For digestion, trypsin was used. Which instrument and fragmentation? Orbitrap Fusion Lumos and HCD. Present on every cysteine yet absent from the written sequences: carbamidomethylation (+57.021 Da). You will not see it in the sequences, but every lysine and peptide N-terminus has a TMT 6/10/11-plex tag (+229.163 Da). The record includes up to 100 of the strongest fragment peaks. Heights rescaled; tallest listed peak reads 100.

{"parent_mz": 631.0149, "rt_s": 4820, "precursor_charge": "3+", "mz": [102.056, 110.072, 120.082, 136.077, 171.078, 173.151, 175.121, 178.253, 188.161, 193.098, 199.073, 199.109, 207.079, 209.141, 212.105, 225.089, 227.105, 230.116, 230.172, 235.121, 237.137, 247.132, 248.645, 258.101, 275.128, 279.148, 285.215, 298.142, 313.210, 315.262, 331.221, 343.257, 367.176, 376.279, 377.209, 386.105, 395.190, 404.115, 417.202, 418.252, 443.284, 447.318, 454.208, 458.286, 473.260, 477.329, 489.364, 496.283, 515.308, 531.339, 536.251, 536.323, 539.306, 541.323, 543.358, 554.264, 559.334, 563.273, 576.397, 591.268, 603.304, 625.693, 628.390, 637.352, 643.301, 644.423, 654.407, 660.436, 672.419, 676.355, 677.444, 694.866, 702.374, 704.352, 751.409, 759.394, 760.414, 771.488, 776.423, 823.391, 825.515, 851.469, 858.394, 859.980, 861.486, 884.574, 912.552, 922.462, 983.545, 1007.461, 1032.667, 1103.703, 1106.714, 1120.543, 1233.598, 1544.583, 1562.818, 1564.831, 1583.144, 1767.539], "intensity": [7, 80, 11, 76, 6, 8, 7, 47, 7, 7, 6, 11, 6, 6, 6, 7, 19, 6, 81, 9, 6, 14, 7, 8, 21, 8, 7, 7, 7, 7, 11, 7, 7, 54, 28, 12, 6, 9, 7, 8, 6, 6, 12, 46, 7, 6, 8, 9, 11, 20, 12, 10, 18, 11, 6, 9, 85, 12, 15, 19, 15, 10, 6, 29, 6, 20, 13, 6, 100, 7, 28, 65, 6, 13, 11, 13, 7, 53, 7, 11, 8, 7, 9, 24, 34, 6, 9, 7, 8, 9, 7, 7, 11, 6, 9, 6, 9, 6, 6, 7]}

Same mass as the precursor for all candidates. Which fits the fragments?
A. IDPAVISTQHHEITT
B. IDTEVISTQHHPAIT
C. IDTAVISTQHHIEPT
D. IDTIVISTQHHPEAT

D, sequence IDTIVISTQHHPEAT. Totals of matched b and y ions: 2 for A, 3 for B, 3 for C and 10 for D.

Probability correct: 99%
Peak assignments: 102.056 = y1-18; 110.072 = immonium H; 230.172 = intact tag; 298.142 = int PEA; 315.262 = a1; 343.257 = b1; 367.176 = int TQH; 417.202 = y4; 454.208 = int STQH; 458.286 = b2; 531.339 = a3; 536.251 = y5-18; 541.323 = b3-18; 554.264 = y5; 559.334 = b3; 644.423 = a4; 654.407 = b4-18; 672.419 = b4; 771.488 = b5; 884.574 = b6; 1007.461 = y9; 1120.543 = y10